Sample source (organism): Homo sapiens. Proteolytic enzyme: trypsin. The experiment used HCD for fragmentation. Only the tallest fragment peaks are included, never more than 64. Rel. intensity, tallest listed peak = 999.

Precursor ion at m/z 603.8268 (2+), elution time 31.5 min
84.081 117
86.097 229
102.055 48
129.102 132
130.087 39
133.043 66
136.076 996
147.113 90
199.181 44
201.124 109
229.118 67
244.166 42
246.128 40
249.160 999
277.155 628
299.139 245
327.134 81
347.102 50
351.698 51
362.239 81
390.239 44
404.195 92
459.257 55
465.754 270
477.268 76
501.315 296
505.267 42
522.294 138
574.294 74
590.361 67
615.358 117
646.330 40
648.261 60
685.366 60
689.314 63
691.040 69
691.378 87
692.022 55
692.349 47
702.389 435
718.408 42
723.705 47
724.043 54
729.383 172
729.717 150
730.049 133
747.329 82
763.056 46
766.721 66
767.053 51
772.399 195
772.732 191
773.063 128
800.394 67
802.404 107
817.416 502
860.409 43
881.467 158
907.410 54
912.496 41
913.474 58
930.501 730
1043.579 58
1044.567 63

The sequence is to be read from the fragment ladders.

Precursor neutral mass is 1205.639 Da (m/z 603.8268, charge state 2+).

y ladder, read from the C-terminal end, beginning with water plus a proton (19.018):
y1 147.113: +128.095 = K
y(n) 501.315: +354.202 = an unassigned stretch
y(n) 615.358: +114.043 = N
y(n) 702.389: +87.031 = S
y(n) 817.416: +115.027 = D
y(n) 930.501: +113.085 = L/I
y(n) 1043.579: +113.078 = L/I
From the final y ion to the whole peptide (MH+): 163.07 = Y

The b series is read from the N-terminus and starts from a proton (1.007):
b2 277.155: +276.148 = possibly L/I + Y (order not shown)
b3 390.239: +113.084 = L/I
b4 505.267: +115.028 = D

Putting the steps together: YLLDSN[354.202]K. This is not a full sequence. I and L are not distinguished.

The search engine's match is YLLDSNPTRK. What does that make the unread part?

The gap of 354.202 is PTR, calculated 354.202.
Total: 1205.640 Da calculated, 1205.639 Da from the precursor.

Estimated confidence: confident, 99%
Ion assignments:
y1	147.113
y4	501.315
y5	615.358
y6	702.389
y6++	351.698
y7	817.416
y8	930.501
y8++	465.754
y9	1043.579
y9++	522.294
b2	277.155
b3	390.239
b4	505.267
y1-H2O	129.102
y1-NH3	130.087
y6-NH3	685.366
y7-NH3	800.394
y8-H2O	912.496
y8-NH3	913.474
b6-NH3	689.314
a2	249.160
a4	477.268
internal LD-CO	201.124
internal LD	229.118
imm K-NH3	84.081
imm L/I	86.097
imm Y	136.076